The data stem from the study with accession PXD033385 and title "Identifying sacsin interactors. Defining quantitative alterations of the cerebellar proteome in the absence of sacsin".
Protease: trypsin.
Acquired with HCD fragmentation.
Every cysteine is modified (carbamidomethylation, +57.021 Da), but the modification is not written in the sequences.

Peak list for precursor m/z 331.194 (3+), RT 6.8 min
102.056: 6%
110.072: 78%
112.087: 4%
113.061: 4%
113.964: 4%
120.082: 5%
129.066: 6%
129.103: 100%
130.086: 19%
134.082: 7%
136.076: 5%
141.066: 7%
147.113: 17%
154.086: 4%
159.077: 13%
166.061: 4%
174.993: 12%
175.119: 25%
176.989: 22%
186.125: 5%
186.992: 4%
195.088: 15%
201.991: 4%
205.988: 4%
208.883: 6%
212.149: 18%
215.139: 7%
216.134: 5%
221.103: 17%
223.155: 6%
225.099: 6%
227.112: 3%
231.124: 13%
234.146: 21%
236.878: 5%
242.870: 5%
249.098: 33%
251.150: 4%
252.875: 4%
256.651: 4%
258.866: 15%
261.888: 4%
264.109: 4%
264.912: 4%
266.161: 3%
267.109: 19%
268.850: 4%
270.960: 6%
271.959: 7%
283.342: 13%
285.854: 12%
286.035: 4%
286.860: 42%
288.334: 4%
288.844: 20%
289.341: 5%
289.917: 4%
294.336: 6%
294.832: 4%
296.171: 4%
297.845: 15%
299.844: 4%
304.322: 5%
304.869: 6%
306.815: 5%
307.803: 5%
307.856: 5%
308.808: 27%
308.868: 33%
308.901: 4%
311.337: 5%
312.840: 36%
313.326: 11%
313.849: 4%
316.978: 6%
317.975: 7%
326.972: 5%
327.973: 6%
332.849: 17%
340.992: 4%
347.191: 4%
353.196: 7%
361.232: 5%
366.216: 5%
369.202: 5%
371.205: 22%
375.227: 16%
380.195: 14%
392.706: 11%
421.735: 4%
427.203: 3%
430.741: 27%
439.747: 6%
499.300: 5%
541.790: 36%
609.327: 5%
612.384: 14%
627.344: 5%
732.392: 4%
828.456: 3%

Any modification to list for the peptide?
Negative.

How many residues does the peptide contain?
It contains 8 residues.

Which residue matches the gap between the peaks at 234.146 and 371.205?
Observed difference: 137.059. Matching residue: histidine (H). Residue mass: 137.059.

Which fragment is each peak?
147.113 is y1 +K, 234.146 is y2 +S, 371.205 is y3 +H, 499.300 is y4 +K, 612.384 is y5 +I, 375.227 is y6++ +H, 439.747 is y7++ +E, 380.195 is b3 +IEH, 129.103 is y1-H2O, 130.086 is y1-NH3, 216.134 is y2-H2O, 353.196 is y3-H2O, 366.216 is y6-H2O++, 430.741 is y7-H2O++, 215.139 is a2, 102.056 is immonium E, 110.072 is immonium H

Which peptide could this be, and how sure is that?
{"IEHIKHSK": "99%"}